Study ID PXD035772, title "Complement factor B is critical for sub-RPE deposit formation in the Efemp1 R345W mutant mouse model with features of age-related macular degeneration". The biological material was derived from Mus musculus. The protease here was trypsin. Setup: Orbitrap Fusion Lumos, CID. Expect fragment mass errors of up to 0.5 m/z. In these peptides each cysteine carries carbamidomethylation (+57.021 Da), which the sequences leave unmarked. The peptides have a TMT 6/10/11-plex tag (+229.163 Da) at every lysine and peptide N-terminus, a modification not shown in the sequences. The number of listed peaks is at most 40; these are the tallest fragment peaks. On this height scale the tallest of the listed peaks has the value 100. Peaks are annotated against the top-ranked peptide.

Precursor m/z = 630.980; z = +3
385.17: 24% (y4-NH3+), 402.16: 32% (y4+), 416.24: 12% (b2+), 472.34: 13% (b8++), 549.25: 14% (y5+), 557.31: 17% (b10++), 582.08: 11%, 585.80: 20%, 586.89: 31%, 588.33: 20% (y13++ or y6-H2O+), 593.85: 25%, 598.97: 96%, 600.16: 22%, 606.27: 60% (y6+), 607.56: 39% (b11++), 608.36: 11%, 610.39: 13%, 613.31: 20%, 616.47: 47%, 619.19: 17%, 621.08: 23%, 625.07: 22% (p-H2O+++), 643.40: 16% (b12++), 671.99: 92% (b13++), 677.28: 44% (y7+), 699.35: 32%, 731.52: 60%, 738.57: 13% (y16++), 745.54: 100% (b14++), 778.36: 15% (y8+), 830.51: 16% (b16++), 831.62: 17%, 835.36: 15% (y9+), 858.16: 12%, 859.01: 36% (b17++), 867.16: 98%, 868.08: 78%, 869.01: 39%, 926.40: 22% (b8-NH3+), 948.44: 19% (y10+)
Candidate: GERGSP[+15.9949]GGP[+15.9949]GTAGFP[+15.9949]GGR
P(correct): 70%
Could also be: another sequence or form - 30%